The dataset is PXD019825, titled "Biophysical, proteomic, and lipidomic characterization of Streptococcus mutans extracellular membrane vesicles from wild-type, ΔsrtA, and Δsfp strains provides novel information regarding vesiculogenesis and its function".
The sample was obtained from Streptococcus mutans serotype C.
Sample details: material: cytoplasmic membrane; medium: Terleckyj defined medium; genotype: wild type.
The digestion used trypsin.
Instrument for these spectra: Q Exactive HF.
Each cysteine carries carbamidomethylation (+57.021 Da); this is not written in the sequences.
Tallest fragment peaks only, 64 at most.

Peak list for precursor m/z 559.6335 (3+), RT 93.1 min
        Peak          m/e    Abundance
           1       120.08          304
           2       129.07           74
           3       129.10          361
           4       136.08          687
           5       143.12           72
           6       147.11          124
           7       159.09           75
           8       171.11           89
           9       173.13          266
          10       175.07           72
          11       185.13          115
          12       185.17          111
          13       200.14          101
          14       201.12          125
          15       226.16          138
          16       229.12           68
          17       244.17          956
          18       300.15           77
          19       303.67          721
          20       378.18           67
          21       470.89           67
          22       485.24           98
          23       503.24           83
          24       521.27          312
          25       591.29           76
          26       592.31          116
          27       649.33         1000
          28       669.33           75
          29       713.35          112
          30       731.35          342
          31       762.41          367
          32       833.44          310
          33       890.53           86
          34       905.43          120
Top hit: SSGSLALDIALGAGGYPK
Estimated confidence: secure
PTMs: none
Formula: C74H121N19O25
Calculated monoisotopic mass: 1675.8781 Da
Precursor mass error: +0.3 ppm
Explained intensity: 77%
Backbone bonds with an ion: 10 of 17
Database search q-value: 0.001
From protein: Protein RecA (recA, P27624)
Taxon: Streptococcus mutans
Order not shown by the fragments: G3-A6, L7-D8, G14-Y16
Fragment ions:
y1 147.11
y2 244.17
y5 521.27
y6 592.31
y7 649.33
y8 762.41
y9 833.44
b2 175.07
b6 503.24
b8 731.35
y1-18 129.10
y2-18 226.16
b6-18 485.24
b8-18 713.35
int. GA 129.07
int. LG-28 143.12
int. LG 171.11
int. SL-28 173.13
int. LA 185.13
int. SL 201.12
int. LD 229.12
int. ALD 300.15
immonium Y 136.08